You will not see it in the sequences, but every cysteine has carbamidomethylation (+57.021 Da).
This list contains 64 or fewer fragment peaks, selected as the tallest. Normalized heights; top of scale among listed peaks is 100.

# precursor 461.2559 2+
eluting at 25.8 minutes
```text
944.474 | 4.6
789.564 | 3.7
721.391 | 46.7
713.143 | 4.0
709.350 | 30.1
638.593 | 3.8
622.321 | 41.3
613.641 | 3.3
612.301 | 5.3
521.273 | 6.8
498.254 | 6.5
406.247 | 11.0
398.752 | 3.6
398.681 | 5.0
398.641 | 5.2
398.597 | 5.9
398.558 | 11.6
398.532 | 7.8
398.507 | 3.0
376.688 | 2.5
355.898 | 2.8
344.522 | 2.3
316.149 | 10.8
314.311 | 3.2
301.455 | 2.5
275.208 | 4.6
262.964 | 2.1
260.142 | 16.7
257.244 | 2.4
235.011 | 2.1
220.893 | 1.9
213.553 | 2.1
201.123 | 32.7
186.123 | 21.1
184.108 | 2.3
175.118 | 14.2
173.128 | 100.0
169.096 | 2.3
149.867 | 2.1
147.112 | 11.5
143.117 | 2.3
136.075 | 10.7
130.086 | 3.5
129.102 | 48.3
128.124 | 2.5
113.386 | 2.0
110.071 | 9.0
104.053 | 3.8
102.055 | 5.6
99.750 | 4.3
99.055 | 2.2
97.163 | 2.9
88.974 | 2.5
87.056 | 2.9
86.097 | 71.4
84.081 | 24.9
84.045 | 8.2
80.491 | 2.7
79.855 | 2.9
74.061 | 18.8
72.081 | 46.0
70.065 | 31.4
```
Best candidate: SLVTDMKK [99%]
Modifications: none
Cleavages seen: 6 of 7
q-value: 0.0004
Measured neutral mass: 920.497 Da
Order not shown by the fragments: S1-L2
Fragment matches:
ion	m/z
imm(V)	72.081
imm(T)	74.061
imm(K-NH3)	84.081
imm(L/I)	86.097
imm(M)	104.053
y1-H2O	129.102
y1-NH3	130.086
y1	147.112
a2	173.128
b2	201.123
int MK	260.142
y2	275.208
int VTD	316.149
y3	406.247
b5-H2O	498.254
y4	521.273
y5	622.321
y6	721.391

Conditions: The material is from Schistosoma mansoni. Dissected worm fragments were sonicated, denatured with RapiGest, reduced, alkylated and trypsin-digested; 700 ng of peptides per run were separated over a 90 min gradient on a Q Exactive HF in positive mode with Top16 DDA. Conditions of this sample: material: esophageal fragment of adult worm; time: adult, 45 days after mouse infection. The digest was prepared with trypsin. MS instrument: Q Exactive HF.